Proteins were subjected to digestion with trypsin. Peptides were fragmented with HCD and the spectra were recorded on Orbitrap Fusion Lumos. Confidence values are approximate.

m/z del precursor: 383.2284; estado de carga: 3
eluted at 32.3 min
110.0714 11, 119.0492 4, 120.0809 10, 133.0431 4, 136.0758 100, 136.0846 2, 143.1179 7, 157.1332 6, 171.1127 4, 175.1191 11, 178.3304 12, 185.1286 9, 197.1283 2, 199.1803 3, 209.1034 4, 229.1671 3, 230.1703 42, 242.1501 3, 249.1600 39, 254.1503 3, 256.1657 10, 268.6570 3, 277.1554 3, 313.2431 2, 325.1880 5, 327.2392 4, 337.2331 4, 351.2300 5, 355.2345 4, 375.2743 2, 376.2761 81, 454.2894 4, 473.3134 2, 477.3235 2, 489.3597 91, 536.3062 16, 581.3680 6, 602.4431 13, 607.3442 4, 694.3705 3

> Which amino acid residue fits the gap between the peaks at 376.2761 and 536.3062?
The spacing of 160.0301 matches cysteine (C) with carbamidomethylation, whose residue mass is 160.0306.

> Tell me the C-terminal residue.
K, that is, lysine.

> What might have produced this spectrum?
LAAVVSAC[Carbamidomethyl]K[TMT6plex] 99%

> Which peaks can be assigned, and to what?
{"immonium C(cam)": 133.0431, "a2": 157.1332, "b2": 185.1286, "intact tag": 230.1703, "internal AAV": 242.1501, "b3": 256.1657, "y2^2+": 268.6570, "a4": 327.2392, "b4": 355.2345, "y1": 376.2761, "y2": 536.3062, "y3": 607.3442, "y4": 694.3705}

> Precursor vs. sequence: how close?
Taking 383.2284 as the calculated m/z, the error equals 0.0 ppm.

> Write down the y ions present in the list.
y1, y2, y3 and y4.

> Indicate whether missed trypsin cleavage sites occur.
The peptide contains none.